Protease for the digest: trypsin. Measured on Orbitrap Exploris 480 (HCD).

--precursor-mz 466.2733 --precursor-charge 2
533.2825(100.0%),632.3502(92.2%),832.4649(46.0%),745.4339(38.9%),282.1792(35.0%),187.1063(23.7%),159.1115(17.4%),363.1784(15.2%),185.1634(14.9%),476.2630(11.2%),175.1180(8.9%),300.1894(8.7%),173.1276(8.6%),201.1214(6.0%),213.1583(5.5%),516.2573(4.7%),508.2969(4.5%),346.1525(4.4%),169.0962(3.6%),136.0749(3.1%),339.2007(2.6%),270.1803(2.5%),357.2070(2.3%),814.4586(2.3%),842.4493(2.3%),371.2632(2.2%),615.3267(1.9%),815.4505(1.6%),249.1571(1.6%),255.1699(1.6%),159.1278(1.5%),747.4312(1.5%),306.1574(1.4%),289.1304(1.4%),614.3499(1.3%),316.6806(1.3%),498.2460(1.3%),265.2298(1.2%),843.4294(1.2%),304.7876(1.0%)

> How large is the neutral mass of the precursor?
With 1.00728 as the proton mass, (m/z − 1.00728) × 2 = 930.532 Da.

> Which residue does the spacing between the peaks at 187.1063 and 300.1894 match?
Observed 113.0831, residue mass 113.0841, matched to leucine or isoleucine (L/I).

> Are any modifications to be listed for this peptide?
No, none.

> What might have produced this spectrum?
1. VSIVGIGMR (prob. 0.99)

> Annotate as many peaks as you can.
159.1115 [a2] | 169.0962 [b2-H2O] | 173.1276 [internal SI-CO] | 175.1180 [y1] | 185.1634 [internal IV-CO] | 187.1063 [b2] | 201.1214 [internal SI] | 213.1583 [internal IV] | 270.1803 [internal IVG] | 282.1792 [b3-H2O] | 289.1304 [y2-NH3] | 300.1894 [b3] | 306.1574 [y2] | 316.6806 [y6 2+] | 346.1525 [y3-NH3] | 363.1784 [y3] | 476.2630 [y4] | 516.2573 [y5-NH3] | 533.2825 [y5] | 615.3267 [y6-NH3] | 632.3502 [y6] | 745.4339 [y7] | 814.4586 [y8-H2O] | 832.4649 [y8]

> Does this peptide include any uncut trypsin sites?
No.